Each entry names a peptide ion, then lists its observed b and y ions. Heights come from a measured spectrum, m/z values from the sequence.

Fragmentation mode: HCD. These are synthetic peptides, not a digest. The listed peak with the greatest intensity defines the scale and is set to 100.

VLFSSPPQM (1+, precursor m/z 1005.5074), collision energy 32
213.1598,3[b2]  278.1169,2[y2]  360.2282,1[b3]  375.1697,18[y3]  472.2224,100[y4]  559.2545,4[y5]

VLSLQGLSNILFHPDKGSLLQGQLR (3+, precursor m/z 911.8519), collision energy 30
175.1190,13[y1]  213.1598,20[b2]  300.1918,23[b3]  413.2758,4[b4]  656.3726,5[y12^2+]  724.9020,4[y13^2+]  854.9783,17[y15^2+]  911.5203,40[y16^2+]  912.5149,100[b9]  968.5418,7[y17^2+]
971.5632,6[y9]  1012.0578,41[y18^2+]  1097.1106,66[y20^2+]  1099.6582,6[y10]  1161.1399,29[y21^2+]  1217.6819,8[y22^2+]  1261.1979,19[y23^2+]  1311.7379,29[y12]  1448.7969,6[y13]

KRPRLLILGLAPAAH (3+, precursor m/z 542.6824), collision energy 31
156.0768,100[y1]  227.1139,18[y2]  269.6823,1[b4^2+]  285.2033,2[b2]  298.1510,2[y3]  395.2037,10[y4]  439.3083,1[b7^2+]  466.2408,3[y5]  495.8504,2[b8^2+]  524.3611,3[b9^2+]
580.9031,9[b10^2+]  616.4217,35[b11^2+]  636.3464,3[y7]  664.9481,5[b12^2+]  671.4219,4[y13^2+]  700.4666,42[b13^2+]  735.9852,78[b14^2+]  749.4304,2[y8]

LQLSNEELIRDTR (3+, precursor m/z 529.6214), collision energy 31
175.1190,3[y1]  242.1499,22[b2]  276.1666,11[y2]  355.2340,1[b3]  387.2350,1[y6^2+]  451.7563,3[y7^2+]  516.2776,2[y8^2+]  573.2991,6[y9^2+]  616.8151,35[y10^2+]  673.3572,100[y11^2+]
737.3864,13[y12^2+]

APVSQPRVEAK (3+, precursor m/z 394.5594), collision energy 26
147.1128,7[y1]  169.0972,14[b2]  218.1499,24[y2]  350.2110,5[y6^2+]  414.2403,5[y7^2+]  457.7563,74[y8^2+]  482.7642,7[b9^2+]  507.2906,100[y9^2+]  555.8170,55[y10^2+]  699.4148,14[y6]
914.5054,7[y8]

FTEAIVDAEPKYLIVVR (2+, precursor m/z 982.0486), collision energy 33
175.1190,17[y1]  249.1234,23[b2]  378.1660,25[b3]  449.2031,61[b4]  494.3211,9[y8^2+]  562.2871,9[b5]  651.8745,8[y11^2+]  701.4086,18[y12^2+]  776.3825,22[b7]  857.9905,6[y15^2+]
987.6349,100[y8]  1116.6776,29[y9]  1187.7147,38[y10]  1302.7416,57[y11]  1401.8101,67[y12]  1514.8940,6[y13]

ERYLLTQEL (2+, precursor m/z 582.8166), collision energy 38
132.1019,62[y1]  261.1445,4[y2]  281.6528,2[b4^2+]  286.1510,28[b2]  338.1949,1[b5^2+]  388.7187,7[b6^2+]  449.2143,28[b3]  452.7480,1[b7^2+]  517.2693,6[b8^2+]  562.2984,92[b4]
675.3824,100[b5]  776.4301,38[b6]  904.4887,47[b7]  1033.5312,18[b8]